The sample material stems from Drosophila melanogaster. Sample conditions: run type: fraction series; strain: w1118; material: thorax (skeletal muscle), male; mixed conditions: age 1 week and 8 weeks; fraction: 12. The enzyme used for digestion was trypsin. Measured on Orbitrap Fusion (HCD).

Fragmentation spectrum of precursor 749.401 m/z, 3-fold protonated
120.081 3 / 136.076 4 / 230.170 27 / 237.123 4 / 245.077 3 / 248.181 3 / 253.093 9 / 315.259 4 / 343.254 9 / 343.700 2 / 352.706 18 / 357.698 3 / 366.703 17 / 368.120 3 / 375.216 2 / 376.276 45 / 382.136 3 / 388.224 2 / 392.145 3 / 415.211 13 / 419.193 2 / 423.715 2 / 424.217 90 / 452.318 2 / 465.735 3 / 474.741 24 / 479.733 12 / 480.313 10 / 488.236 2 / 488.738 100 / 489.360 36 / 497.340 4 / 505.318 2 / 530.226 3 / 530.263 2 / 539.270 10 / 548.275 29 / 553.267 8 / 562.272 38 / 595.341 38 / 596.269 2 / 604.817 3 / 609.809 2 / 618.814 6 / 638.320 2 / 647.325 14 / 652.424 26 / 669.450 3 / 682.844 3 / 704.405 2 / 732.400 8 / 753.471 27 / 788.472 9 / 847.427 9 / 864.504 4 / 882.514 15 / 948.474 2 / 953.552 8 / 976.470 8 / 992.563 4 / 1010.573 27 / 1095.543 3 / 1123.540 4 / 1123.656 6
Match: (+229.16)-IHDHDEFLGAETYLK(+229.16)
Assignment confidence: 99%
Close rivals: none in contention
Modifications: a TMT 6/10/11-plex tag on the N-terminus and a TMT 6/10/11-plex tag on K15 | Backbone bonds with an ion: 14 of 14 | Order not fixed by the main ion series: none
What each peak is: Imm-F at 120.08, Imm-Y at 136.08, intact tag at 230.17, internal DE at 245.08, internal HD at 253.09, a1 at 315.26, b1 at 343.25, b4-H2O^2 at 357.70, b4^2 at 366.70, internal DHD at 368.12, y1 at 376.28, internal HDE at 382.14, internal DEF at 392.15, b5-H2O^2 at 415.21, b5^2 at 424.22, a2 at 452.32, b6-H2O^2 at 479.73, b2 at 480.31, b6^2 at 488.74, y2 at 489.36, b7-H2O^2 at 553.27, b7^2 at 562.27, b3 at 595.34, b8-H2O^2 at 609.81, b8^2 at 618.81, b9-H2O^2 at 638.32, b9^2 at 647.33, y3 at 652.42, b10^2 at 682.84, a4 at 704.41, b4 at 732.40, y4 at 753.47, b5 at 847.43, y5-H2O at 864.50, y5 at 882.51, a6 at 948.47, y6 at 953.55, b6 at 976.47, y7-H2O at 992.56, y7 at 1010.57, a7 at 1095.54, b7 at 1123.54, y8 at 1123.66